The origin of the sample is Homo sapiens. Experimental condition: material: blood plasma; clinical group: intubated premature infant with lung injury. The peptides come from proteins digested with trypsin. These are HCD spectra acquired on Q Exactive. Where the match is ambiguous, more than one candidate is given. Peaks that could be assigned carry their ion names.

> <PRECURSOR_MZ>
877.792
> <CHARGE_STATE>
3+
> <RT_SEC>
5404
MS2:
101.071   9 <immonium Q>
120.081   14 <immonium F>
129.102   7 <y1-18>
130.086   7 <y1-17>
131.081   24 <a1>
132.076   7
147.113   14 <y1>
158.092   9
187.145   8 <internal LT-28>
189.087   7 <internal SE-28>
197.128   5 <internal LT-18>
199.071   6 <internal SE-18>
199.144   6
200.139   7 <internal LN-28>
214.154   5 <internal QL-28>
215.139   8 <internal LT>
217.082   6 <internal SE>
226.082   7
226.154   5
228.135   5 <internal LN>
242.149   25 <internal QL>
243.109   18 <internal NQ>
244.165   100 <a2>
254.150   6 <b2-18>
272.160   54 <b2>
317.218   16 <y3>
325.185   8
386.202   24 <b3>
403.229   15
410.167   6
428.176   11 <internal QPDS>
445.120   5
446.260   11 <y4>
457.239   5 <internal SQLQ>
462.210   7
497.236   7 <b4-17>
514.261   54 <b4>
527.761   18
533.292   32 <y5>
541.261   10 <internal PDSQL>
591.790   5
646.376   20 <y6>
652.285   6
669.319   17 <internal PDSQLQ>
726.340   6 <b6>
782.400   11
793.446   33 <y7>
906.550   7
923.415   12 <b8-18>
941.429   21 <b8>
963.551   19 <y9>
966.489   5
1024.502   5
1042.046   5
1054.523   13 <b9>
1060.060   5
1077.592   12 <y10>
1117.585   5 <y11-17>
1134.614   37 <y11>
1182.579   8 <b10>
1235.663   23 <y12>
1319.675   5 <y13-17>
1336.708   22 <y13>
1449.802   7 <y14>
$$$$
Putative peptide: (cam)-TLNQPDSQLQLTTGNGLFLSEGLK
Confidence in the match: low, 55%